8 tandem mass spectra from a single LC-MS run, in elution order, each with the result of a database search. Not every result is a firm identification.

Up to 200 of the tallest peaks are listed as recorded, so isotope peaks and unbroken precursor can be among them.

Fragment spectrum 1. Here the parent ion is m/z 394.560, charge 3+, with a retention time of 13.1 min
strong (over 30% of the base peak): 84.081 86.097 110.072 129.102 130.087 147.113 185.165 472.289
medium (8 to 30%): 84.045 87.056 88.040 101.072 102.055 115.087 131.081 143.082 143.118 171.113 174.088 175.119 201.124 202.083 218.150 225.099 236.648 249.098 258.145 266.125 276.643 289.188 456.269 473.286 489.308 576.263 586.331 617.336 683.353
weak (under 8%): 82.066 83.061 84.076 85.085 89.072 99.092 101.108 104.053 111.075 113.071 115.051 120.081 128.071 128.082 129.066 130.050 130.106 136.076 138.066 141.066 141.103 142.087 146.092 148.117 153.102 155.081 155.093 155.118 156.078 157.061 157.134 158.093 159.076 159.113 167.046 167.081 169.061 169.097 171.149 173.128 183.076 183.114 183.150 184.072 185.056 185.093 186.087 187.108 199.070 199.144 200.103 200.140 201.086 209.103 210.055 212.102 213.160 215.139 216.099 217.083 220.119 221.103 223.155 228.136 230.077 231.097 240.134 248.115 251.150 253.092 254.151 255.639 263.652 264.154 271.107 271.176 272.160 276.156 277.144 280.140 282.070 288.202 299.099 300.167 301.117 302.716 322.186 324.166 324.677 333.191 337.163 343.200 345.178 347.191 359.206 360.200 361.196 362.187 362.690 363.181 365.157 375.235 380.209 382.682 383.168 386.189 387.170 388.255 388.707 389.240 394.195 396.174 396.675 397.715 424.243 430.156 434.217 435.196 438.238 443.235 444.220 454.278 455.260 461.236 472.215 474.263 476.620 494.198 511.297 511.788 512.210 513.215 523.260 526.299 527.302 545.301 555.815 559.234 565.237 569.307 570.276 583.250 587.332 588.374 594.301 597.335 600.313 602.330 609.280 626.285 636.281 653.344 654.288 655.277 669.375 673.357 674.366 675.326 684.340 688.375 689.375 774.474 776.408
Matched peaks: 147.113: y1 +K; 218.150: y2 +A; 289.188: y3 +A; 388.255: y4 +V; 489.308: y5 +T; 588.374: y6 +V; 774.474: y7 +K[+58.0055]; 456.269: y8^2+ +H; 555.815: y10^2+ +AQ; 143.082: b2 +AA; 594.301: b5 +QHK[+58.0055]; 347.191: b6^2+ +V; 397.715: b7^2+ +T; 129.102: y1-H2O; 130.087: y1-NH3; 200.140: y2-H2O; 201.124: y2-NH3; 271.176: y3-H2O; 272.160: y3-NH3; 511.297: y9-H2O^2+; 511.788: y9-NH3^2+; 776.408: b7-H2O; 388.707: b7-H2O^2+; 438.238: b8-H2O^2+; 115.087: a2; 337.163: int(AQH); 343.200: int(TVAA); 523.260: int(AQHK[+58.0055]); 84.045: Imm-Q-NH3; 84.081: Imm-K-NH3; 101.072: Imm-Q; 101.108: Imm-K; 110.072: Imm-H; 85.085: Imm-K-NH3 isotope; 111.075: Imm-H isotope; 130.106: y1-H2O isotope; 148.117: y1 isotope
Match: AAQHK[+58.0055]VTVAAK (75%)

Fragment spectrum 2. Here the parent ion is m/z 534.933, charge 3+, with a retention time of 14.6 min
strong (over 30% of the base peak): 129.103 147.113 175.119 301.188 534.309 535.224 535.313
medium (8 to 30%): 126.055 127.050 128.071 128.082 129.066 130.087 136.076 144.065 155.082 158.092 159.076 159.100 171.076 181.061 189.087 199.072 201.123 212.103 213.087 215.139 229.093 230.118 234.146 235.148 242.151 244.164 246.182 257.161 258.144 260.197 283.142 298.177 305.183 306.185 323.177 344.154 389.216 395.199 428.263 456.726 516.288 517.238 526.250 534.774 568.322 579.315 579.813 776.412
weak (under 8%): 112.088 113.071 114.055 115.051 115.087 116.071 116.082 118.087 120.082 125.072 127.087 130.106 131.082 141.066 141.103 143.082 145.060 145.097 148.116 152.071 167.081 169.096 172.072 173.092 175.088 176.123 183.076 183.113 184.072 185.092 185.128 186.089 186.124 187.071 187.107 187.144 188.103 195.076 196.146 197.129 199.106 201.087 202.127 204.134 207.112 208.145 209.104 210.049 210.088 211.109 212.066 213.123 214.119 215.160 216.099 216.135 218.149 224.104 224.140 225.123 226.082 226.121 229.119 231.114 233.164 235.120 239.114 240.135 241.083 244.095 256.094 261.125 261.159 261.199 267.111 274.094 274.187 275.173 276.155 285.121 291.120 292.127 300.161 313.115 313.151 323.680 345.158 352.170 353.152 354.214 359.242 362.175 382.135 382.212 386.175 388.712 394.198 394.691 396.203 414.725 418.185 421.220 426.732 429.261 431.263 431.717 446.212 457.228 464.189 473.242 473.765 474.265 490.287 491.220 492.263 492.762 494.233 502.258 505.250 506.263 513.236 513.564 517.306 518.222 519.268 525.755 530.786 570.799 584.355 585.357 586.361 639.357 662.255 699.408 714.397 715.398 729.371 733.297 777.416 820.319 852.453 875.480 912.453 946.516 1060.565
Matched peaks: 147.113: y1 +K; 246.182: y2 +V; 431.263: y4 +AN; 216.135: y4^2+; 568.322: y5 +H; 639.357: y6 +A; 776.412: y7 +H; 388.712: y7^2+; 875.480: y8 +V; 946.516: y9 +A; 473.765: y9^2+; 1060.565: y10 +N; 530.786: y10^2+; 579.315: y11^2+ +P; 129.103: y1-H2O; 130.087: y1-NH3; 276.155: y5-NH3^2+; 570.799: y11-NH3^2+; 199.072: b2-H2O; 256.094: b3-H2O; 313.115: b4-H2O; 189.087: a2; 130.106: y1-H2O isotope; 148.116: y1 isotope; 389.216: y7^2+ isotope; 474.265: y9^2+ isotope; 579.813: y11^2+ isotope; 777.416: y7 isotope
Match: ESGGNPNAVHAHANVK with an M+1 precursor (99%)
Modifications: none
Formula: C66H104N24O23

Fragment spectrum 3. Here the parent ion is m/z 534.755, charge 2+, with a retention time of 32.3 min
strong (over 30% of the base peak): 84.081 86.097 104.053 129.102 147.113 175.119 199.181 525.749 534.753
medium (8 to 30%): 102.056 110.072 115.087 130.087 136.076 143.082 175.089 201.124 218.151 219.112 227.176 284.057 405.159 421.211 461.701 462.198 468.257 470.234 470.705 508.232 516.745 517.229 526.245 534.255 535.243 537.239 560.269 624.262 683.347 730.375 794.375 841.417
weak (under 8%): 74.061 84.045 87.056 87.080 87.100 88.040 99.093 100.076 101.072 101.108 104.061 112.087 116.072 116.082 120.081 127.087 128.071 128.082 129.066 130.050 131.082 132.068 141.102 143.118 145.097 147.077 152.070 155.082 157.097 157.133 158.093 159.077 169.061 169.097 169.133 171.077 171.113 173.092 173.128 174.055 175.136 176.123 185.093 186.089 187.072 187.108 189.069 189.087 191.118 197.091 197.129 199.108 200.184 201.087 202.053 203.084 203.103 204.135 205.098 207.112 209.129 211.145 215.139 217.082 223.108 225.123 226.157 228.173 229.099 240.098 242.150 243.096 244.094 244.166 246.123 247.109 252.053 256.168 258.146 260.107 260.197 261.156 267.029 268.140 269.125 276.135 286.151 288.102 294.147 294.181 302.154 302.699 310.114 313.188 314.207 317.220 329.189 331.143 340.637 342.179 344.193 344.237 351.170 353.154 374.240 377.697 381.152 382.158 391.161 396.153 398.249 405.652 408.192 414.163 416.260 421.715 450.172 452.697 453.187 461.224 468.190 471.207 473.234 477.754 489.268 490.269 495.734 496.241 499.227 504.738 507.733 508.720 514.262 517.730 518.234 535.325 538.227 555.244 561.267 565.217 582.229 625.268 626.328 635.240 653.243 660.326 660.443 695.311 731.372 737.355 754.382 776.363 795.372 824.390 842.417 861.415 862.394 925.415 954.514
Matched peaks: 147.113: y1 +K; 294.147: y2 +M[+15.9949]; 351.170: y3 +G; 408.192: y4 +G; 537.239: y5 +E; 269.125: y5^2+; 624.262: y6 +S; 737.355: y7 +L; 794.375: y8 +G; 925.415: y9 +M; 143.082: b2 +AA; 331.143: b4 +MG; 129.102: y1-H2O; 130.087: y1-NH3; 344.193: y4-CH4SO; 391.161: y4-NH3; 473.234: y5-CH4SO; 560.269: y6-CH4SO; 730.375: y8-CH4SO; 776.363: y8-H2O; 861.415: y9-CH4SO; 115.087: a2; 244.094: int(EGG); 258.146: int(GLS); 260.107: int(AMG); 302.154: int(MGL); 84.045: Imm-E-H2O; 84.081: Imm-K-NH3; 86.097: Imm-L/I; 101.108: Imm-K; 102.056: Imm-E; 104.053: Imm-M; 87.100: Imm-L/I isotope; 625.268: y6 isotope; 795.372: y8 isotope
Match: AAMGLSEGGM[+15.9949]K with an M+1 precursor (45%)

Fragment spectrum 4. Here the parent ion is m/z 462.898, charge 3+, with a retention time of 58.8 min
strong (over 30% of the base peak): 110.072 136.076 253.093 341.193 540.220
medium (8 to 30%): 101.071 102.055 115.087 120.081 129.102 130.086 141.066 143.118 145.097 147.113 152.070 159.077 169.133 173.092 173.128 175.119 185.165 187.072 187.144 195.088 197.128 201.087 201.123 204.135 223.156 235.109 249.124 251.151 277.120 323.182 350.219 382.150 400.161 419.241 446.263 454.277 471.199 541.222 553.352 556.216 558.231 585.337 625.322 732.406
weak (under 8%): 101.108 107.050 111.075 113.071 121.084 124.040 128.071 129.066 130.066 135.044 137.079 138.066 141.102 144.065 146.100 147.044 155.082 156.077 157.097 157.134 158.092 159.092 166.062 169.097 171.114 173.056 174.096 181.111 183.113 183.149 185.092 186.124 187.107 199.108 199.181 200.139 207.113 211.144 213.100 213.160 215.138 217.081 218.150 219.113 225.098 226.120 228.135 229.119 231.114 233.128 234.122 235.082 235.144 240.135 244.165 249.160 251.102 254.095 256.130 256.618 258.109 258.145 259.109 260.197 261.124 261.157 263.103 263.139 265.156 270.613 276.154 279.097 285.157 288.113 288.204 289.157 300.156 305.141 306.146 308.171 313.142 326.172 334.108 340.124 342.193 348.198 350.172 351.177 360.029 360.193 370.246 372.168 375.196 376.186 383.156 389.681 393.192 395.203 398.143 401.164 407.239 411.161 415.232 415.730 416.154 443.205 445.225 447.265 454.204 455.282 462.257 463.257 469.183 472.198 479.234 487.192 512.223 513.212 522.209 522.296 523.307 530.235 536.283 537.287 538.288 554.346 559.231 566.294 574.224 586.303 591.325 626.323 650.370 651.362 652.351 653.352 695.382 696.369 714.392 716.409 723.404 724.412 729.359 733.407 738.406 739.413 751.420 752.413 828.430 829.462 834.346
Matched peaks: 147.113: y1 +K; 204.135: y2 +G; 341.193: y3 +H; 454.277: y4 +L; 553.352: y5 +V; 716.409: y6 +Y; 829.462: y7 +P[+15.9949]; 415.232: y7^2+; 253.093: b2 +HD; 400.161: b3 +F; 471.199: b4 +A; 558.231: b5 +S; 834.346: b7 +P[+15.9949]Y; 129.102: y1-H2O; 130.086: y1-NH3; 186.124: y2-H2O; 187.107: y2-NH3; 323.182: y3-H2O; 235.082: b2-H2O; 382.150: b3-H2O; 540.220: b5-H2O; 270.613: b5-H2O^2+; 225.098: a2; 372.168: a3; 443.205: a4; 530.235: a5; 141.066: int(AS-H2O); 159.077: int(AS); 173.092: int(SP[+15.9949]-CO); 185.165: int(VL-CO); 195.088: int(HG); 201.087: int(SP[+15.9949]); 213.160: int(VL); 219.113: int(FA); 223.156: int(LH-CO); 235.109: int(DF-CO); 235.144: int(YV-CO); 249.124: int(P[+15.9949]Y-CO); 251.151: int(LH); 263.103: int(DF); 263.139: int(YV); 277.120: int(P[+15.9949]Y); 306.146: int(FAS); 308.171: int(LHG); 350.219: int(VLH); 376.186: int(P[+15.9949]YV); 407.239: int(VLHG); 101.108: Imm-K; 110.072: Imm-H; 120.081: Imm-F; 136.076: Imm-Y; 111.075: Imm-H isotope; 121.084: Imm-F isotope; 137.079: Imm-Y isotope; 174.096: int(SP[+15.9949]-CO) isotope; 254.095: b2 isotope; 342.193: y3 isotope; 383.156: b3-H2O isotope; 401.164: b3 isotope; 415.730: y7^2+ isotope; 455.282: y4 isotope; 472.198: b4 isotope; 541.222: b5-H2O isotope; 559.231: b5 isotope
Match: HDFASP[+15.9949]YVLHGK (75%)

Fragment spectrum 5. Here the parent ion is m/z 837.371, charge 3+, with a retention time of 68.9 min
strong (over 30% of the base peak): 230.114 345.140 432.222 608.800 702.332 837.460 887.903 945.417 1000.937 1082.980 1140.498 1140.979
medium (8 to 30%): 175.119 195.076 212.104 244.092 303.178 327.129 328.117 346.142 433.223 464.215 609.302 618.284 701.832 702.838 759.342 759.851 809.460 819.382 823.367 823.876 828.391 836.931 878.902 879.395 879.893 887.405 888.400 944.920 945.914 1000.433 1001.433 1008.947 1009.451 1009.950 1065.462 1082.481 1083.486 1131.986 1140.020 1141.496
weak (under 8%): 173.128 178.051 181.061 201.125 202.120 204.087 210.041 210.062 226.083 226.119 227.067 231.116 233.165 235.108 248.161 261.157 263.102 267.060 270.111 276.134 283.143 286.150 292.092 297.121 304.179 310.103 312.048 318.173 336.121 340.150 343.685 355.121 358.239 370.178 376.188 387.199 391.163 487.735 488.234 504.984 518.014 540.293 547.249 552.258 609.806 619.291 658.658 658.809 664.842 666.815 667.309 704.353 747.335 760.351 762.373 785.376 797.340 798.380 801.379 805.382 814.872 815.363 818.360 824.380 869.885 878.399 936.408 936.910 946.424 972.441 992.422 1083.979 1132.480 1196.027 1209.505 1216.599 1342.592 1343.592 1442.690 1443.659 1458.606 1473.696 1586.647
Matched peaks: 175.119: y1 +R; 303.178: y2 +Q; 432.222: y3 +E; 547.249: y4 +D; 618.284: y5 +A; 747.335: y6 +E; 818.360: y7 +A; 487.735: y8^2+ +R; 552.258: y9^2+ +E; 1216.599: y10 +I; 608.800: y10^2+; 701.832: y12^2+ +AD; 759.342: y13^2+ +D; 823.367: y14^2+ +Q; 887.405: y15^2+ +Q; 944.920: y16^2+ +D; 1008.947: y17^2+ +Q; 1082.481: y18^2+ +F; 230.114: b2 +TQ; 345.140: b3 +D; 286.150: y2-NH3; 878.399: y15-H2O^2+; 936.408: y16-NH3^2+; 1000.433: y17-NH3^2+; 212.104: b2-H2O; 327.129: b3-H2O; 328.117: b3-NH3; 202.120: a2; 391.163: int(QDF); 231.116: b2 isotope; 304.179: y2 isotope; 346.142: b3 isotope; 433.223: y3 isotope; 488.234: y8^2+ isotope; 609.302: y10^2+ isotope; 609.806: y10^2+ 2nd isotope; 619.291: y5 isotope; 702.332: y12^2+ isotope; 702.838: y12^2+ 2nd isotope; 823.876: y14^2+ isotope; 824.380: y14^2+ 2nd isotope; 878.902: y15-H2O^2+ isotope; 879.395: y15-H2O^2+ 2nd isotope; 879.893: y15-H2O^2+ 3rd isotope; 887.903: y15^2+ isotope; 888.400: y15^2+ 2nd isotope; 936.910: y16-NH3^2+ isotope; 945.417: y16^2+ isotope; 945.914: y16^2+ 2nd isotope; 1000.937: y17-NH3^2+ isotope; 1001.433: y17-NH3^2+ 2nd isotope; 1009.451: y17^2+ isotope; 1009.950: y17^2+ 2nd isotope; 1082.980: y18^2+ isotope; 1083.486: y18^2+ 2nd isotope; 1083.979: y18^2+ 3rd isotope
Match: TQDFQDQQDADIERAEADEQR with an M+2 precursor (99%)
Modifications: none
Formula: C100H154N32O44

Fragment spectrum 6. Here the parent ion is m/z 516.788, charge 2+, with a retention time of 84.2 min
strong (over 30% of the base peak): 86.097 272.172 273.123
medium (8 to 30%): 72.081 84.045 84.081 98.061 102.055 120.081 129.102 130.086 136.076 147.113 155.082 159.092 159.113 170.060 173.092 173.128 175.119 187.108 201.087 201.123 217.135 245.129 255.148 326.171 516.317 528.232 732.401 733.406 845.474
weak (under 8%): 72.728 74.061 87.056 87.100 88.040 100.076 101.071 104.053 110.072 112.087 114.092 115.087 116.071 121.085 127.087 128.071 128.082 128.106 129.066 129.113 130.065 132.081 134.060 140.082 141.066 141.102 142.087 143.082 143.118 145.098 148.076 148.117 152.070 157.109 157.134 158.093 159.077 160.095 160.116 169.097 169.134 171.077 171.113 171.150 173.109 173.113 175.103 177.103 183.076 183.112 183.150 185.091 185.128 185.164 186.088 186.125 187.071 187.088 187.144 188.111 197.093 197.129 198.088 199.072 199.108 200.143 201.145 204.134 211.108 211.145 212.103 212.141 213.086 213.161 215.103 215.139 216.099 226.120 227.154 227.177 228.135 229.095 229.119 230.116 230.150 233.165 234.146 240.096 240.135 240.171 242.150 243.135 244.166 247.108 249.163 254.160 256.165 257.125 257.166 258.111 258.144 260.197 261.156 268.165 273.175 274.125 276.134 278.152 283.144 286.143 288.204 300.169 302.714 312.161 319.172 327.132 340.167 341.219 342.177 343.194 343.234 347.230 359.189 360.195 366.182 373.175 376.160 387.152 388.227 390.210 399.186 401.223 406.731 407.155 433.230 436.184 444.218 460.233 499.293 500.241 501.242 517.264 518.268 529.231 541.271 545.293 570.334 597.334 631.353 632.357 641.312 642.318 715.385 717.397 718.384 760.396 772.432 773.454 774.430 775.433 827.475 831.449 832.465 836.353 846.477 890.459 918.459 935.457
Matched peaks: 175.119: y1 +R; 272.172: y2 +P; 499.293: y4 +NI; 570.334: y5 +A; 717.397: y6 +F; 774.430: y7 +G; 845.474: y8 +A; 187.108: b2 +SV; 258.144: b3 +A; 760.396: b8; 157.109: y1-H2O; 158.093: y1-NH3; 254.160: y2-H2O; 255.148: y2-NH3; 169.097: b2-H2O; 240.135: b3-H2O; 444.218: b5-H2O; 159.113: a2; 230.150: a3; 732.401: a8; 228.135: int(VAG); 276.134: int(AGF); 72.081: Imm-V; 86.097: Imm-L/I; 87.056: Imm-N; 112.087: Imm-R-NH3; 120.081: Imm-F; 129.113: Imm-R; 87.100: Imm-L/I isotope; 121.085: Imm-F isotope; 160.116: a2 isotope; 188.111: b2 isotope; 273.175: y2 isotope; 733.406: a8 isotope; 775.433: y7 isotope; 846.477: y8 isotope
Match: SVAGFANIPR with an M+1 precursor (99%)
Modifications: none
Formula: C46H74N14O13

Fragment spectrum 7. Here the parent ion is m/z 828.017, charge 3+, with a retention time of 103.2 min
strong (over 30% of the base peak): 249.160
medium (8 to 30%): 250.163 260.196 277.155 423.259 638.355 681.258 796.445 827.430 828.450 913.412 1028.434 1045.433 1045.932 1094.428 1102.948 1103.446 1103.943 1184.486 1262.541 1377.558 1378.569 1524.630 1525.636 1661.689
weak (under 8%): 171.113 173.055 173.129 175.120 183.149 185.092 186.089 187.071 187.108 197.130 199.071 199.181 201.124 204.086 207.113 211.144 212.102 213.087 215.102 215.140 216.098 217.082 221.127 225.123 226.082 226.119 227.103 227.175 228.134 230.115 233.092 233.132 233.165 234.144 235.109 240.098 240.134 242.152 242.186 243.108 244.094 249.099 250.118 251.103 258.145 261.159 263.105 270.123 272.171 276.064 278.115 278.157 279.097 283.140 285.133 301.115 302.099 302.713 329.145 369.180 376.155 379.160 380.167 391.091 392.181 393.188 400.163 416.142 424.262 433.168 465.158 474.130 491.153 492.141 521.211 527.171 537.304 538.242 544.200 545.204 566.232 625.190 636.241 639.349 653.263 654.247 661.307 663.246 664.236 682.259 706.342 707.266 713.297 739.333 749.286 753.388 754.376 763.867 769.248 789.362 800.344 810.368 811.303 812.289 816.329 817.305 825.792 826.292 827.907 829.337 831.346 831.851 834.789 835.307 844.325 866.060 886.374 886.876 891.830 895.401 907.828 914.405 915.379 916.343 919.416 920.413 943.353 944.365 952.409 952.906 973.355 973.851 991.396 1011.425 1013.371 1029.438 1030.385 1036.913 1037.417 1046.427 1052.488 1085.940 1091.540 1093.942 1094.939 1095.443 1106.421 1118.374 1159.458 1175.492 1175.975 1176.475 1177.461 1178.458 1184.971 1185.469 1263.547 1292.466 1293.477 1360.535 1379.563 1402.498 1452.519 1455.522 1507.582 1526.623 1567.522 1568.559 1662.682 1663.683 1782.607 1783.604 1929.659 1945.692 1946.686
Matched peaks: 260.196: y2 +IK; 423.259: y3 +Y; 537.304: y4 +N; 638.355: y5 +T; 753.388: y6 +D; 913.412: y7 +C[+57.0215]; 1028.434: y8 +D; 1175.492: y9 +F; 1262.541: y10 +S; 1377.558: y11 +D; 1524.630: y12 +F; 1661.689: y13 +H; 831.346: y13^2+; 952.409: y15^2+ +NQ; 1045.433: y17^2+ +GE; 1102.948: y18^2+ +D; 1184.486: y19^2+ +Y; 277.155: b2 +LY; 392.181: b3 +D; 242.186: y2-H2O; 895.401: y7-H2O; 1011.425: y8-NH3; 1360.535: y11-NH3; 1507.582: y12-NH3; 886.374: y14-H2O^2+; 1036.913: y17-NH3^2+; 1093.942: y18-H2O^2+; 1094.428: y18-NH3^2+; 1175.975: y19-NH3^2+; 1159.458: b19-NH3^2+; 249.160: a2; 173.055: int(DG); 187.071: int(GE); 199.071: int(DT-H2O); 207.113: int(SF-CO); 216.098: int(TN); 217.082: int(DT); 226.082: int(EN-H2O); 235.109: int(SF); 243.108: int(NQ); 244.094: int(EN); 250.118: int(NY-CO); 251.103: int(YD-CO); 263.105: int(FD); 276.064: int(DC[+57.0215]); 278.115: int(NY); 279.097: int(YD); 285.133: int(HF); 301.115: int(GEN); 302.099: int(DGE); 379.160: int(TNY); 380.167: int(NQH); 391.091: int(DC[+57.0215]D); 400.163: int(HFD); 416.142: int(DGEN); 465.158: int(YDGE); 491.153: int(C[+57.0215]DTN); 492.141: int(DC[+57.0215]DT); 250.163: a2 isotope; 278.157: b2 isotope; 393.188: b3 isotope; 424.262: y3 isotope; 831.851: y13^2+ isotope; 886.876: y14-H2O^2+ isotope; 952.906: y15^2+ isotope; 1029.438: y8 isotope; 1037.417: y17-NH3^2+ isotope; 1045.932: y17^2+ isotope; 1046.427: y17^2+ 2nd isotope; 1094.939: y18-NH3^2+ isotope; 1095.443: y18-NH3^2+ 2nd isotope; 1103.446: y18^2+ isotope; 1103.943: y18^2+ 2nd isotope; 1176.475: y19-NH3^2+ isotope; 1263.547: y10 isotope; 1378.569: y11 isotope; 1379.563: y11 2nd isotope; 1525.636: y12 isotope; 1662.682: y13 isotope; 1663.683: y13 2nd isotope
Match: LYDGENQHFDSFDC[+57.0215]DTNYIK with an M+1 precursor (99%)
Modifications: carbamidomethylation on C14
Formula: C108H149N27O39S

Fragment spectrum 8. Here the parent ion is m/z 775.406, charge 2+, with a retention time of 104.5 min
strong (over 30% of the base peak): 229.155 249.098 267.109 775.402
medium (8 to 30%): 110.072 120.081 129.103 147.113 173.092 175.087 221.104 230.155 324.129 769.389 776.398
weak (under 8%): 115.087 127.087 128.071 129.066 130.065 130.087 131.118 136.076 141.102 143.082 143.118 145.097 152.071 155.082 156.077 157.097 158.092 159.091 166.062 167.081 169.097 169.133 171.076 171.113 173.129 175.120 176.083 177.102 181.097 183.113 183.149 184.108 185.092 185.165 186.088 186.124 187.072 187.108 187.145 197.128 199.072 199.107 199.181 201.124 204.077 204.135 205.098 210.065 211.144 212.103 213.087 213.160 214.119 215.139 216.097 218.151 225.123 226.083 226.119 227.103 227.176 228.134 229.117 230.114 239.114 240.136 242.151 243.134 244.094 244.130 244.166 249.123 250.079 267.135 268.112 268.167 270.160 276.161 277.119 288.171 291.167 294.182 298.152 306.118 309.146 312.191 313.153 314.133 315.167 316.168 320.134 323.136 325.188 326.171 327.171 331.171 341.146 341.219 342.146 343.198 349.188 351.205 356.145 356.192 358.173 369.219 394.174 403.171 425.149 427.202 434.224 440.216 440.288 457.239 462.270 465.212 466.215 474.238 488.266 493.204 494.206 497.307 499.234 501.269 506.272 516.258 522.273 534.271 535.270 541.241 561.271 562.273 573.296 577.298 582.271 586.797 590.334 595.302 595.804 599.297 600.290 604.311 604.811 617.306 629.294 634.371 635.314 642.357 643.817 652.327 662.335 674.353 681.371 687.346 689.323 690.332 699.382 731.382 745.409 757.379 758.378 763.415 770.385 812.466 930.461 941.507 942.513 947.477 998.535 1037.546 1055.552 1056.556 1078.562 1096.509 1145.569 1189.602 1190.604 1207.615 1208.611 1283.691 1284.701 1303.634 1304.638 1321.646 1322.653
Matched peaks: 229.155: y2 +PI; 343.198: y3 +N; 1283.691: y11; 642.357: y11^2+; 267.109: b2 +EH; 324.129: b3 +G; 534.271: b5 +PL; 635.314: b6 +T; 763.415: b7 +K; 1078.562: b9 +W[+15.9949]I; 1207.615: b10 +E; 604.311: b10^2+; 1321.646: b11 +N; 211.144: y2-H2O; 325.188: y3-H2O; 326.171: y3-NH3; 769.389: y6-H2O; 998.535: y8-H2O; 249.098: b2-H2O; 306.118: b3-H2O; 403.171: b4-H2O; 516.258: b5-H2O; 617.306: b6-H2O; 745.409: b7-H2O; 947.477: b8-H2O; 474.238: b8-H2O^2+; 1189.602: b10-H2O; 595.302: b10-H2O^2+; 1303.634: b11-H2O; 652.327: b11-H2O^2+; 239.114: a2; 506.272: a5; 775.402: precursor^2+; 127.087: int(GP-CO); 155.082: int(GP); 184.108: int(NP-CO); 187.145: int(LT-CO); 197.128: int(LT-H2O); 212.103: int(NP); 215.139: int(LT); 216.097: int(EN-CO); 225.123: int(IE-H2O); 226.083: int(EN-H2O); 243.134: int(IE); 244.094: int(EN); 268.167: int(GPL); 288.171: int(W[+15.9949]I-CO); 294.182: int(PLT-H2O); 312.191: int(PLT); 316.168: int(W[+15.9949]I); 323.136: int(ENP-H2O); 341.146: int(ENP); 440.288: int(PLTK); 110.072: Imm-H; 159.091: Imm-W; 268.112: b2 isotope; 327.171: y3-NH3 isotope; 342.146: int(ENP) isotope; 535.270: b5 isotope; 595.804: b10-H2O^2+ isotope; 604.811: b10^2+ isotope; 1190.604: b10-H2O isotope; 1208.611: b10 isotope; 1284.701: y11 isotope; 1304.638: b11-H2O isotope; 1322.653: b11 isotope
Match: EHGPLTKW[+15.9949]IENPI (75%)

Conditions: Species listed for the study: Caenorhabditis elegans and Homo sapiens. Digestion of the proteins employed trypsin. Spectra were acquired by HCD fragmentation; the instrument was Q Exactive HF.